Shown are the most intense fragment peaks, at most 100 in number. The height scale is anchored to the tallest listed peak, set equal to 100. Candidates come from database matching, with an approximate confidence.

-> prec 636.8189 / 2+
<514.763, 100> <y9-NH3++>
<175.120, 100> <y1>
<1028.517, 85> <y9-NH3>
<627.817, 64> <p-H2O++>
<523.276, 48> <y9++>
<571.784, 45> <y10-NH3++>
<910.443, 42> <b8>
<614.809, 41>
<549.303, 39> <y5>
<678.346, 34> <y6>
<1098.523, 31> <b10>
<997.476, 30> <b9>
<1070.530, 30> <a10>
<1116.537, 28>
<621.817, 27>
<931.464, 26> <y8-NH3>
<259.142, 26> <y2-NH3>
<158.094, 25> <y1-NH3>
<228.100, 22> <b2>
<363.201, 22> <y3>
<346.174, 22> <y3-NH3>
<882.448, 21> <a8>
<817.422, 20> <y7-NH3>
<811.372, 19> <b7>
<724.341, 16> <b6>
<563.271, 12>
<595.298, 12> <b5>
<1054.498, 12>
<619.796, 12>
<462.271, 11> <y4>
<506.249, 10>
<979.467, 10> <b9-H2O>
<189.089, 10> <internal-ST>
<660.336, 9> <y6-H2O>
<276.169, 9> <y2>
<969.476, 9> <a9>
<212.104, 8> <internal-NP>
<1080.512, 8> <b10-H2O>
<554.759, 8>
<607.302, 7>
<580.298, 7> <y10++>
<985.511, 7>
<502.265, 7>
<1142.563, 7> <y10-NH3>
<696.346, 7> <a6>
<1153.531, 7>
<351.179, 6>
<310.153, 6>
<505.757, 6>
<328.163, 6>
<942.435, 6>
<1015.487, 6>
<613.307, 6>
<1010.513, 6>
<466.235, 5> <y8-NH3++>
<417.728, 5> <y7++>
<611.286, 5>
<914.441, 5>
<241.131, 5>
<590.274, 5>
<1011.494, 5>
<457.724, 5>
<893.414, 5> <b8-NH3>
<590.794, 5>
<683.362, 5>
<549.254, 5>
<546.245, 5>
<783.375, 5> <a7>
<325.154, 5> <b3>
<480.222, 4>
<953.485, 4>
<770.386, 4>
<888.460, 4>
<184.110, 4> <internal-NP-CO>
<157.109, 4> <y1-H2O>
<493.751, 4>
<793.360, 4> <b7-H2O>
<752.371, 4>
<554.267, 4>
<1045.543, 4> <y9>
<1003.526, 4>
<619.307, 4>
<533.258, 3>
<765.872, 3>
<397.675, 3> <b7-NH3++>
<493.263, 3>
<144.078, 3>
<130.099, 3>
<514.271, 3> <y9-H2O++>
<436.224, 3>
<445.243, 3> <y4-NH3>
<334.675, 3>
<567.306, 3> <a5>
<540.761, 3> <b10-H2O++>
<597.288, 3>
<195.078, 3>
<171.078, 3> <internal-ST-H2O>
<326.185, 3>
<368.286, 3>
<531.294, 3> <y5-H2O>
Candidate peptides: {"(ac)-ANPNRESVSTR": "99%"}
Modifications: acetylation on the N-terminus
Mass error: +1.1 ppm
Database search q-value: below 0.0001
Protein: calcium/calmodulin-dependent protein kinase (LOC113502491, A0A7E5WIA4)
Position in protein: 2-12
Species: Trichoplusia ni

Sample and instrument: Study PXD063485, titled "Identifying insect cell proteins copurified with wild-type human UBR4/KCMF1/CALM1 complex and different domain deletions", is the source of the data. This sample is of Trichoplusia ni origin. Complexes overexpressed in High Five cells, purified by HisTrap and size-exclusion chromatography; in-solution urea denaturation, DTT/IAA, digestion with trypsin, LysC or AspN (semi-specific N-terminal search); Orbitrap Exploris 480. Sample conditions: strain: High Five cells; material: purified recombinant human UBR4/KCMF1/CALM1 complex with copurified insect proteins; extract: HisTrap affinity and size-exclusion purification. Proteins were digested with trypsin. Fragmentation was carried out by HCD, with Orbitrap Exploris 480 as the instrument.